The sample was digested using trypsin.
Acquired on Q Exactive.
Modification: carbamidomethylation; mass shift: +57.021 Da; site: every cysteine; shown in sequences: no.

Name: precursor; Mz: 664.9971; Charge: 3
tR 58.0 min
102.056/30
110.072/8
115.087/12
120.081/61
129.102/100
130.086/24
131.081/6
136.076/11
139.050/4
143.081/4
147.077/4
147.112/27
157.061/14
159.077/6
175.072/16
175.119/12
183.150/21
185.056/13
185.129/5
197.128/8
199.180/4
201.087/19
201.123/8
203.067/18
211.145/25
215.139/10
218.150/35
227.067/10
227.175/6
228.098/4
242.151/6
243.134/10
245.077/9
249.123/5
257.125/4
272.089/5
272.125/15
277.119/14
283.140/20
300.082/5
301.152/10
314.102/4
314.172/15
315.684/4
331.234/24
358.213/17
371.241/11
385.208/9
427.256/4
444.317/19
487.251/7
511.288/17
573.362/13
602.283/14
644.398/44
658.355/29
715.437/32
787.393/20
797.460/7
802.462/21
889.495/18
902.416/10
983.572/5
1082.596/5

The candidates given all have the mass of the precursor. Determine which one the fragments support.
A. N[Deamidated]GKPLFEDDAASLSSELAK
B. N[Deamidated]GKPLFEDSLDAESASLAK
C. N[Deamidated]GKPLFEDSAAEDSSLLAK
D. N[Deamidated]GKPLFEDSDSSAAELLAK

D fits best.

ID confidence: 98%
Fragment ions:
- imm(E), 102.06
- int AA-CO, 115.09
- imm(F), 120.08
- y1-H2O, 129.10
- y1-NH3, 130.09
- int SA-CO, 131.08
- int AA, 143.08
- int SS-CO, 147.08
- y1, 147.11
- int SS-H2O, 157.06
- int SA, 159.08
- int SS, 175.07
- int PL-CO, 183.15
- int DS-H2O, 185.06
- int LA, 185.13
- int LL-CO, 199.18
- int AE, 201.09
- y2-NH3, 201.12
- int DS, 203.07
- int PL, 211.15
- int EL-CO, 215.14
- y2, 218.15
- int ED-H2O, 227.07
- int LL, 227.18
- int EL, 243.13
- int ED, 245.08
- int FE-CO, 249.12
- int AAE, 272.13
- int FE, 277.12
- b3-H2O, 283.14
- b3, 301.15
- int AEL, 314.17
- y3, 331.23
- int PLF, 358.21
- int AAEL, 385.21
- int AELL, 427.26
- y4, 444.32
- int PLFE, 487.25
- b5, 511.29
- y5, 573.36
- int PLFED, 602.28
- y6, 644.40
- b6, 658.36
- y7, 715.44
- b7, 787.39
- y8, 802.46
- y9, 889.50
- b8, 902.42